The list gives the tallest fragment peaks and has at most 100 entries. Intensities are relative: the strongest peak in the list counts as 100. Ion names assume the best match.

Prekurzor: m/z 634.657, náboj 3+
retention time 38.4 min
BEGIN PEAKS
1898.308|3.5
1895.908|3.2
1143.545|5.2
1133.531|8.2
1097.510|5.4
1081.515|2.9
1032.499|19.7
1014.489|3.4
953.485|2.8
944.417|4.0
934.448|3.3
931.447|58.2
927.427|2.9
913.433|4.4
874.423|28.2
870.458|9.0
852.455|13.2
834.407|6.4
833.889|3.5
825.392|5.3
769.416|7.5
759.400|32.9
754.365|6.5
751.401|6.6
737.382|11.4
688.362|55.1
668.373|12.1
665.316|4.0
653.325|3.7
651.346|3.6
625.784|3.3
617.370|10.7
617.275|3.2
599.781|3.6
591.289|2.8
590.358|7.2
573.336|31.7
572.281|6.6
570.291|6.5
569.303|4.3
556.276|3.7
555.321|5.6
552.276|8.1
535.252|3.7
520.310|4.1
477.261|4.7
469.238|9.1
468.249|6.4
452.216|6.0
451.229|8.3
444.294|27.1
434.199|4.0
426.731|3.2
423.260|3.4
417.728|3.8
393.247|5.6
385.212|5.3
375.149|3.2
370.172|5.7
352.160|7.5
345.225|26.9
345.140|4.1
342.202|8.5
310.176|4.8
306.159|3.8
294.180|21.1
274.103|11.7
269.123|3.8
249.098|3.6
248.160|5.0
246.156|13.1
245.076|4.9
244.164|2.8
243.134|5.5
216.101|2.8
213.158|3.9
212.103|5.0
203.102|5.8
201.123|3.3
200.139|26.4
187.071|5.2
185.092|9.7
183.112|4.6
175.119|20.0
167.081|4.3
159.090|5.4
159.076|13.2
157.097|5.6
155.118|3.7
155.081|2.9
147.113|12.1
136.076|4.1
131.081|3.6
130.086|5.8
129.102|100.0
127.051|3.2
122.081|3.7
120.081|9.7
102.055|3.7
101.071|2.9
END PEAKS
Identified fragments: 175.119 is y1 +R, 246.156 is y2 +A, 345.225 is y3 +V, 444.294 is y4 +V, 573.336 is y5 +E, 688.362 is y6 +D, 759.400 is y7 +A, 874.423 is y8 +D, 931.447 is y9 +G, 1032.499 is y10 +T, 1133.531 is y11 +T, 200.139 is b2 +AK, 468.249 is b5 +PNG, 569.303 is b6 +T, 668.373 is b7 +V, 769.416 is b8 +T, 385.212 is b8++, 870.458 is b9 +T, 1143.545 is b12 +TGD, 572.281 is b12++, 665.316 is b14++ +AD, 555.321 is y5-H2O, 913.433 is y9-H2O, 1014.489 is y10-H2O, 183.112 is b2-NH3, 451.229 is b5-NH3, 552.276 is b6-NH3, 651.346 is b7-NH3, 751.401 is b8-H2O, 852.455 is b9-H2O, 426.731 is b9-H2O++, 477.261 is b10-H2O++, 131.081 is internal GT-CO, 159.076 is internal GT, 185.092 is internal TT-H2O, 187.071 is internal DA, 201.123 is internal TV, 203.102 is internal TT, 212.103 is internal PN, 245.076 is internal DE, 269.123 is internal PNG, 274.103 is internal TGD, 345.140 is internal TGDA, 370.172 is internal PNGT, 375.149 is internal TTGD, 469.238 is internal PNGTV, 570.291 is internal PNGTVT, 102.055 is immonium E
Best hit: AKPNGTVTTTGDADEVVAR
ID confidence: strong
Elemental formula: C78H132N24O31
Explained intensity: 61%
Backbone bonds with an ion: 15 of 18
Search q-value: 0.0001
Observed mass: 1900.949 Da
Residues whose order the peaks leave open: A1-K2, P3-G5

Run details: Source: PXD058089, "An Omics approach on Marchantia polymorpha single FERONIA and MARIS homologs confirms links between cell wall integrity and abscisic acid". Organism: Marchantia polymorpha. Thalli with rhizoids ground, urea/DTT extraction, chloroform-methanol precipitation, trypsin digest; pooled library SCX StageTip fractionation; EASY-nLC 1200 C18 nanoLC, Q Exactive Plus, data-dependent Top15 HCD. Experimental condition: run type: fraction series; material: thallus with rhizoids; pooled conditions: Tak-1, Tak-2, Mpfer-1, Mpmri-1; extract: strong cation exchange fractionation; fraction: SCX fraction 6. The sample was digested using trypsin. Fragment spectra were generated by HCD and measured on Q Exactive Plus.